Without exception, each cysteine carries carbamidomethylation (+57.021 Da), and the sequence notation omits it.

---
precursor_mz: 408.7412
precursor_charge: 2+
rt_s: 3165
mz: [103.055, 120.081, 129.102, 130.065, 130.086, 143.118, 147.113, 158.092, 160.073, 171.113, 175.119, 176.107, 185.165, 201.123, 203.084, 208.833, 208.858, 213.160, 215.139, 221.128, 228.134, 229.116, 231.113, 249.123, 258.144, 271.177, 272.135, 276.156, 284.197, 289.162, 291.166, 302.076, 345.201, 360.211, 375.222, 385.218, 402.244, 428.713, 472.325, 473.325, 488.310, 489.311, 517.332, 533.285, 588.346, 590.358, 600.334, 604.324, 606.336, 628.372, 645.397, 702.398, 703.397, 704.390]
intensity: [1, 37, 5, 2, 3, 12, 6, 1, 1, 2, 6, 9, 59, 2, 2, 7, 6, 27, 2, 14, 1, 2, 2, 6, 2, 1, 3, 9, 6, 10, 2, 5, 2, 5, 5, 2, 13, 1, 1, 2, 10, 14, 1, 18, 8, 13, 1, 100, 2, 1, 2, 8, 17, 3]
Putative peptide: IVAMIGGR (prob. 0.99)
PTMs: none
Formula: C35H65N11O9S
Backbone bonds with an ion: 6 of 7
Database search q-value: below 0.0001
Precursor neutral mass: 815.468 Da
Residues whose order the peaks leave open: none
Identified fragments: y1 at 175.119 | y3 at 289.162 | y4 at 402.244 | y5 at 533.285 | y6 at 604.324 | y7 at 703.397 | b2 at 213.160 | b3 at 284.197 | y1-NH3 at 158.092 | y3-NH3 at 272.135 | y4-NH3 at 385.218 | a2 at 185.165 | internal VA-CO at 143.118 | internal VA at 171.113 | internal AM at 203.084 | internal IGG at 228.134

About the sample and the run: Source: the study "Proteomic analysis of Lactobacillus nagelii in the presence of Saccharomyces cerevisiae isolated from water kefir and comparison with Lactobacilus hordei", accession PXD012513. Sample conditions: organism: Liquorilactobacillus hordei; strain: TMW 1.1822; material: whole culture cells; treatment: none (single culture); time: 10 hour; medium: water kefir medium. The digestion used trypsin. Mass spectrometer: Q Exactive HF. Fragmentation method: HCD.